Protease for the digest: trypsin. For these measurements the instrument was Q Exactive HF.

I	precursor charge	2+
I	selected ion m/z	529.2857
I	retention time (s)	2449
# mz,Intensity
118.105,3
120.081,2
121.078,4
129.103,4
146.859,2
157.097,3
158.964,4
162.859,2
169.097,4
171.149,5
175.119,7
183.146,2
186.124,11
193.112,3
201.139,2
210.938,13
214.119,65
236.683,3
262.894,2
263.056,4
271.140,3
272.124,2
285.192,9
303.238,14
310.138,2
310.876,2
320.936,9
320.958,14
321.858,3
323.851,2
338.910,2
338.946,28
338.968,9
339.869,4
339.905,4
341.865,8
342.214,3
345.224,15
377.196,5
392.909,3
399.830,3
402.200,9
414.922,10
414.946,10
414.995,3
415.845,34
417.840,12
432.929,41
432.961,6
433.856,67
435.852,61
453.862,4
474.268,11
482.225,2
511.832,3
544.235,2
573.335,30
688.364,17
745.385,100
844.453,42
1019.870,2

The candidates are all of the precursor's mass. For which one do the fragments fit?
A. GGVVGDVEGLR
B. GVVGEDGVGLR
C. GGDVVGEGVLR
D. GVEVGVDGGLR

A
b and y ions matched: 8 for A, 4 for B, 2 for C and 3 for D.

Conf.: near certain
Fragment assignments: 175.12 is y1+, 186.12 is a3+, 214.12 is b3+, 272.12 is int. VGD, 345.22 is y3+, 474.27 is y4+, 573.34 is y5+, 688.36 is y6+, 745.39 is y7+, 844.45 is y8+